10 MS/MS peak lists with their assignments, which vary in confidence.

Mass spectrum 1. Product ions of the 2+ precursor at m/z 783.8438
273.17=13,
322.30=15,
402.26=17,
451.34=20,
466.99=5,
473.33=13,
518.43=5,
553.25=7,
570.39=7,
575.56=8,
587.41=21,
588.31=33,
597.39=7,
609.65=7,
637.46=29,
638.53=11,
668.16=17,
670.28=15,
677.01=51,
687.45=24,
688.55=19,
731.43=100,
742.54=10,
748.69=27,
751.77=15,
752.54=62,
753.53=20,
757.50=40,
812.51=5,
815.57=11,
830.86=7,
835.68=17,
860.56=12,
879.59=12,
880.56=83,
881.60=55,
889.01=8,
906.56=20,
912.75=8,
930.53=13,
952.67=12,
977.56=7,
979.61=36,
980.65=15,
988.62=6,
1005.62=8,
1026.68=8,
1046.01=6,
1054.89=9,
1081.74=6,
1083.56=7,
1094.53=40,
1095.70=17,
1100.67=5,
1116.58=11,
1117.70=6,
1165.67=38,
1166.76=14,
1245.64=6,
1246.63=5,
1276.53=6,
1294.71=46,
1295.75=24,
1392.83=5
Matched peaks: 322.30 is y2 +FR | 451.34 is y3 +E | 637.46 is y4 +W | 752.54 is y5 +D | 880.56 is y6 +Q | 979.61 is y7 +V | 1094.53 is y8 +D | 1165.67 is y9 +A | 1294.71 is y10 +E | 273.17 is b2 +(cam)-SQ | 402.26 is b3 +E | 473.33 is b4 +A | 588.31 is b5 +D | 687.45 is b6 +V | 815.57 is b7 +Q | 930.53 is b8 +D | 1116.58 is b9 +W | 1245.64 is b10 +E | 1392.83 is b11 +F | 570.39 is b5-H2O | 638.53 is y4 M+1 | 753.53 is y5 M+1 | 881.60 is y6 M+1 | 980.65 is y7 M+1 | 1095.70 is y8 M+1 | 1117.70 is b9 M+1 | 1166.76 is y9 M+1 | 1246.63 is b10 M+1 | 1295.75 is y10 M+1
Putative peptide: (cam)-SQEADVQDWEFR - 60%
Observed mass: 1565.673 Da

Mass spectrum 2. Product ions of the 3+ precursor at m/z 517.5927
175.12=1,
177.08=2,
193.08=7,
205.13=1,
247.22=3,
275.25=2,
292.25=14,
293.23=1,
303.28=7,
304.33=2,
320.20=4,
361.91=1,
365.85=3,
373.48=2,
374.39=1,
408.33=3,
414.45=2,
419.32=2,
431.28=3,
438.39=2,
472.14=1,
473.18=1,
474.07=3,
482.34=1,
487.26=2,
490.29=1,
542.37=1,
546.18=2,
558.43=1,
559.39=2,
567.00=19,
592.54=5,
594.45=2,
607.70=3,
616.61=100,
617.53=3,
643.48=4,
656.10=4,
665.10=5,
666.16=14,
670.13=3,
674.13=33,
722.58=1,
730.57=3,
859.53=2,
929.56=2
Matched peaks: 303.28 is y2 +KR | 643.48 is y5 +PQD | 730.57 is y6 +S | 365.85 is y6^2 | 859.53 is y7 +E | 567.00 is y9^2 +LC(cam) | 616.61 is y10^2 +V | 666.16 is y11^2 +V | 320.20 is b2 +(cam)-YV | 419.32 is b3 +V | 193.08 is a1 | 292.25 is a2
Putative peptide: (cam)-YVVLC(cam)ESPQDKR - 85%
Formula: C66H107N19O22S; Error: +0.3 ppm; From protein: TBC1 domain family member 15 (TBC1D15, Q8TC07); Observed mass: 1549.756 Da; Residues the ladder does not order: L4-C5, P8-D10, K11-R12

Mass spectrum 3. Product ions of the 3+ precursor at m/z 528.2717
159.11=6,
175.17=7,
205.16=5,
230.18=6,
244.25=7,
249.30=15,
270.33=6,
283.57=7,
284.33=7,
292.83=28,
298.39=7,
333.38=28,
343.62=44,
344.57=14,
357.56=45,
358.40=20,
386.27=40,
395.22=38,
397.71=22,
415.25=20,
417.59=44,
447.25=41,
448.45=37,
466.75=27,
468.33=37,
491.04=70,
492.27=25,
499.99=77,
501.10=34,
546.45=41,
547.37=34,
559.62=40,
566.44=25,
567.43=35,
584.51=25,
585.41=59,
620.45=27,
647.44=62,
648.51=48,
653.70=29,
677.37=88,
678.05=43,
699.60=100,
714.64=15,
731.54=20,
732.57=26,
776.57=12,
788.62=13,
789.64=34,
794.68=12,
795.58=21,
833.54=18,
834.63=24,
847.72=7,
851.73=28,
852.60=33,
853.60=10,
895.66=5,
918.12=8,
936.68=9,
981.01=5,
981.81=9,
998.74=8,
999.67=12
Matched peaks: 333.38 is y2 +WK | 447.25 is y3 +N | 546.45 is y4 +V | 647.44 is y5 +T | 794.68 is y6 +F | 397.71 is y6^2 | 851.73 is y7 +G | 998.74 is y8 +F | 499.99 is y8^2 | 585.41 is b5 | 732.57 is b6 +F | 789.64 is b7 +G | 395.22 is b7^2 | 936.68 is b8 +F | 776.57 is y6-H2O | 833.54 is y7-H2O | 567.43 is b5-H2O | 230.18 is a2 | 159.11 is imm(W)
Putative peptide: RTQ(deam)PTFGFTVNWK - 40% or RTQPTFGFTVN(deam)WK - 25%
Positional isomers that this scan does not fully resolve.
Observed mass: 1581.793 Da

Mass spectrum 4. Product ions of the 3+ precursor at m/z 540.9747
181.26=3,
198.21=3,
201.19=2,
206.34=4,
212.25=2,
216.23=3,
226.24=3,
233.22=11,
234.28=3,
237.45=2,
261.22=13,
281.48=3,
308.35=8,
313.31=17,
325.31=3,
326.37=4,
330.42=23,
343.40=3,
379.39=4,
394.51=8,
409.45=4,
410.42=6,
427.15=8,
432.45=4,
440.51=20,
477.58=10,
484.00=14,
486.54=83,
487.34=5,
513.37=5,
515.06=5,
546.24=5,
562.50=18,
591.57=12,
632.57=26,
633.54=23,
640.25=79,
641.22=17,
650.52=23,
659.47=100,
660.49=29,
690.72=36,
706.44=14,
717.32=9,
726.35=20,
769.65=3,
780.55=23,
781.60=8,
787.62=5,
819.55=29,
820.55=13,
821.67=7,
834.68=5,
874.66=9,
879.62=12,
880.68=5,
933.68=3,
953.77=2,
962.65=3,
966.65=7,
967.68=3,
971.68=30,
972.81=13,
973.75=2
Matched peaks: 233.22 is y5^2 | 562.50 is y6 +P | 659.47 is y7 +P | 330.42 is y7^2 | 787.62 is y8 +K | 394.51 is y8^2 | 874.66 is y9 +S | 971.68 is y10 +P | 486.54 is y10^2 | 591.57 is y12^2 +PI | 640.25 is y13^2 +P | 690.72 is y14^2 +T | 726.35 is y15^2 +A | 343.40 is b3 +(ac)-KAT | 440.51 is b4 +P | 650.52 is b6 +PI | 834.68 is b8 +PS | 962.65 is b9 +K | 477.58 is y10-H2O^2 | 325.31 is b3-H2O | 632.57 is b6-H2O | 660.49 is y7 M+1 | 972.81 is y10 M+1
Putative peptide: (ac)-KATPPIPSKPPGGFGK - 70% or K(ac)ATPPIPSKPPGGFGK - 20%
Positional isomers that this scan does not fully resolve.
From protein: SH3 and PX domain-containing protein 2A (SH3PXD2A, Q5TCZ1); Observed mass: 1619.902 Da

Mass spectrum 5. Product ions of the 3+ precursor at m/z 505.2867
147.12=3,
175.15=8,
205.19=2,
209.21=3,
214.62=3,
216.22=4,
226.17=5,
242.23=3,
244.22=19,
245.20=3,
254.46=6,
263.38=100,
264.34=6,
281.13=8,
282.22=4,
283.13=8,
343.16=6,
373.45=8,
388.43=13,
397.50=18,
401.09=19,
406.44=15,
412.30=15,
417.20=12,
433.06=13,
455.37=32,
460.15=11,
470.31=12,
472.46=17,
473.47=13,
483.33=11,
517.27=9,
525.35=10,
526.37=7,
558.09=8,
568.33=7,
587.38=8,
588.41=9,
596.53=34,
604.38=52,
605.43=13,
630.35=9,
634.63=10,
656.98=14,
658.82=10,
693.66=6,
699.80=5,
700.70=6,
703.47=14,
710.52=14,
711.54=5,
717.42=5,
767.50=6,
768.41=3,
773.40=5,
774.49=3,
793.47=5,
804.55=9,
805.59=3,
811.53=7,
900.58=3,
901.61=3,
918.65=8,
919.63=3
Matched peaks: 147.12 is y1 +K | 604.38 is y5 | 703.47 is y6 +V | 804.55 is y7 +T | 918.65 is y8 +N | 460.15 is y8^2 | 412.30 is b3 +(fo)-RVQ | 483.33 is b4 +A | 242.23 is b4^2 | 596.53 is b5 +L | 710.52 is b6 +N | 811.53 is b7 +T | 406.44 is b7^2 | 587.38 is y5-NH3 | 900.58 is y8-H2O | 793.47 is b7-H2O | 397.50 is b7-H2O^2 | 455.37 is a4 or b8^2 | 605.43 is y5 M+1 | 711.54 is b6 M+1 | 805.59 is y7 M+1 | 919.63 is y8 M+1
Putative peptide: (fo)-RVQALNTVNQSKK - 75%
Observed mass: 1512.838 Da

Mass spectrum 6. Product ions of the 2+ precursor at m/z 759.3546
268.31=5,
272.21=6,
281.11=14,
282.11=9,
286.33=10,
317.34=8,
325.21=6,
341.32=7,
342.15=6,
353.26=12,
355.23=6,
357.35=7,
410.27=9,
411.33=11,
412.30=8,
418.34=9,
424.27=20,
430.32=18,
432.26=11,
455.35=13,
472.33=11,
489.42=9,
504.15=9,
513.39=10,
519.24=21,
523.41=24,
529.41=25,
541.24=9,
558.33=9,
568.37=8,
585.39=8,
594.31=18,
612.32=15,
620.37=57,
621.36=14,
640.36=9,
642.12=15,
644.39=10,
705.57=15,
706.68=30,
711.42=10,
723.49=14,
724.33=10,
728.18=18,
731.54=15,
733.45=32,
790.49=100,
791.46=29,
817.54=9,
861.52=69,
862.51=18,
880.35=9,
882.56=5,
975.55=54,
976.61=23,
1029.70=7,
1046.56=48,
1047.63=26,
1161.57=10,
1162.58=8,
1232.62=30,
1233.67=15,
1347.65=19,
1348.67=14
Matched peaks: 272.21 is y2 +PR | 432.26 is y3 +C(cam) | 519.24 is y4 +S | 620.37 is y5 +T | 733.45 is y6 +L | 790.49 is y7 +G | 861.52 is y8 +A | 975.55 is y9 +N | 1046.56 is y10 +A | 1161.57 is y11 +D | 1232.62 is y12 +A | 1347.65 is y13 +D | 286.33 is b2 +(ac)-KD | 357.35 is b3 +A | 472.33 is b4 +D | 268.31 is b2-H2O | 640.36 is b6-NH3 | 711.42 is b7-NH3 | 621.36 is y5 M+1 | 791.46 is y7 M+1 | 862.51 is y8 M+1 | 976.61 is y9 M+1 | 1047.63 is y10 M+1 | 1162.58 is y11 M+1 | 1233.67 is y12 M+1 | 1348.67 is y13 M+1
Putative peptide: (ac)-KDADANAGLTSC(cam)PR - 85%
Formula: C60H100N20O24S; Error: +0.4 ppm; From protein: SH3 and PX domain-containing protein 2A (SH3PXD2A, Q5TCZ1); Observed mass: 1516.695 Da; Residues the ladder does not order: P13-R14

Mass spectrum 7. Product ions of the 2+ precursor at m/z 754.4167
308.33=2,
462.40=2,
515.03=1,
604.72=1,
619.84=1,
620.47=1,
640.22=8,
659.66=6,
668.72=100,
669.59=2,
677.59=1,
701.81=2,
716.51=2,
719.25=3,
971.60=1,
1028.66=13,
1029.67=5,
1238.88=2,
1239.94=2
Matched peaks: 1028.66 is y10 | 1238.88 is y12 +PI | 668.72 is y13^2 +P | 719.25 is y14^2 +T | 462.40 is b5-H2O | 1029.67 is y10 M+1 | 1239.94 is y12 M+1
Putative peptide: ATPPIPSK(cam)PPGGFGK - 30%
Observed mass: 1506.819 Da

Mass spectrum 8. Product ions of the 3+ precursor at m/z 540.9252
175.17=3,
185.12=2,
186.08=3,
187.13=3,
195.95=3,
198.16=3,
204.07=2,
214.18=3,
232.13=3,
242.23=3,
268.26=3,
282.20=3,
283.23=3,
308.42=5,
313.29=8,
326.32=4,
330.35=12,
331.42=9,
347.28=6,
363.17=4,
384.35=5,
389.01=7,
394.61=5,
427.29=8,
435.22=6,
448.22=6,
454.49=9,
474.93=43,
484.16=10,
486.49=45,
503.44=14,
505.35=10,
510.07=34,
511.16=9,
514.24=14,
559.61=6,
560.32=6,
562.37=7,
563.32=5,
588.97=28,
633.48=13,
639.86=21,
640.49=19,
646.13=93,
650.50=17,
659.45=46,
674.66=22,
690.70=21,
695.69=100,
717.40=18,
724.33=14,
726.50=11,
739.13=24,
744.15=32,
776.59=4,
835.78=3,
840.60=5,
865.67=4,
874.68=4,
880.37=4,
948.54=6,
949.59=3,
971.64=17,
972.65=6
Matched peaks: -
Putative peptide: unknown
Observed mass: 1619.754 Da

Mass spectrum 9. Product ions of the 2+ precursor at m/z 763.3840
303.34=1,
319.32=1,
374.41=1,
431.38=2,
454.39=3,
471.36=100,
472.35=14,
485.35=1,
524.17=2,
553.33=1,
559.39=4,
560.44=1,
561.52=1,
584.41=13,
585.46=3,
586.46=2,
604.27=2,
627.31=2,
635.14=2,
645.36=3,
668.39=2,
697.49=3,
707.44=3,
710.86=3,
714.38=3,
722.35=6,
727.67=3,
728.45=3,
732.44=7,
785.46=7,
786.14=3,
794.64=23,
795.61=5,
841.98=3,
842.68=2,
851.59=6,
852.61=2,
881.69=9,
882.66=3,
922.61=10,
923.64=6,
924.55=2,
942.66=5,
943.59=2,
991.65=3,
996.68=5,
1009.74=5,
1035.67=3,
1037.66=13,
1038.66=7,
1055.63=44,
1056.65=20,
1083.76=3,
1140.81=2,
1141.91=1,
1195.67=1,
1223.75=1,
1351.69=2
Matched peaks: 303.34 is y2 +QR | 471.36 is y4 +PA | 584.41 is y5 +L | 697.49 is y6 +L | 794.64 is y7 +P | 881.69 is y8 +S | 996.68 is y9 +D | 1083.76 is y10 +S | 1140.81 is y11 +G | 645.36 is b7 | 732.44 is b8 +S | 942.66 is b10 +PL | 1055.63 is b11 +L | 1223.75 is b13 +PA | 454.39 is y4-NH3 | 714.38 is b8-H2O | 1037.66 is b11-H2O | 472.35 is y4 M+1 | 585.46 is y5 M+1 | 795.61 is y7 M+1 | 882.66 is y8 M+1 | 943.59 is b10 M+1 | 1056.65 is b11 M+1 | 1141.91 is y11 M+1
Putative peptide: (fo)-AASQGSDSPLLPAQR - 65% or AAS(fo)QGSDSPLLPAQR - 20%
Positional isomers that this scan does not fully resolve.
From protein: SH3 and PX domain-containing protein 2A (SH3PXD2A, Q5TCZ1); Observed mass: 1524.753 Da

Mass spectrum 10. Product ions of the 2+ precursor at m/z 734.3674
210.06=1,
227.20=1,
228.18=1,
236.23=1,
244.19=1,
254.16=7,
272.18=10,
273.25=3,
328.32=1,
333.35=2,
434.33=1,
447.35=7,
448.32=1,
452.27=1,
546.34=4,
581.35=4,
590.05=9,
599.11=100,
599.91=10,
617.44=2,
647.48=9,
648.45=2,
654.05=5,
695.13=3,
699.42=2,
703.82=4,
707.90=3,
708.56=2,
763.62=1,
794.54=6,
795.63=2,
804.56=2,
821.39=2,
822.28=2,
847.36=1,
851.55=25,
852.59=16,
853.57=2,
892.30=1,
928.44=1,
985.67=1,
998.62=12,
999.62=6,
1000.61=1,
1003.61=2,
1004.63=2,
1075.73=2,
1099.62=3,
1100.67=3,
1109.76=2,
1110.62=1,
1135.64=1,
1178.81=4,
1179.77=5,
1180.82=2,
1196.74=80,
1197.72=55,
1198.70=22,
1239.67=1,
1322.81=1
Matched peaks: 447.35 is y3 +NWK | 546.34 is y4 +V | 647.48 is y5 +T | 794.54 is y6 +F | 851.55 is y7 +G | 998.62 is y8 +F | 1099.62 is y9 +T | 1196.74 is y10 +P | 599.11 is y10^2 | 272.18 is b2 +(ac)-TQ | 617.44 is b5 +PTF | 821.39 is b7 +GF | 1135.64 is b10 +TVN | 1178.81 is y10-H2O | 1179.77 is y10-NH3 | 590.05 is y10-H2O^2 | 654.05 is y11-H2O^2 | 254.16 is b2-H2O | 1003.61 is b9-H2O | 448.32 is y3 M+1 | 648.45 is y5 M+1 | 795.63 is y6 M+1 | 822.28 is b7 M+1 | 852.59 is y7 M+1 | 999.62 is y8 M+1 | 1180.82 is y10-NH3 M+1 | 1197.72 is y10 M+1
Putative peptide: (ac)-TQPTFGFTVNWK - 75%
Observed mass: 1466.720 Da

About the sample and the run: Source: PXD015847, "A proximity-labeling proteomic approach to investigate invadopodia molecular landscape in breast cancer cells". The sample is from Homo sapiens. Peptides were generated by digestion with trypsin. MS/MS acquired on LTQ Orbitrap Velos. Fragment m/z values are accurate only to about 0.5.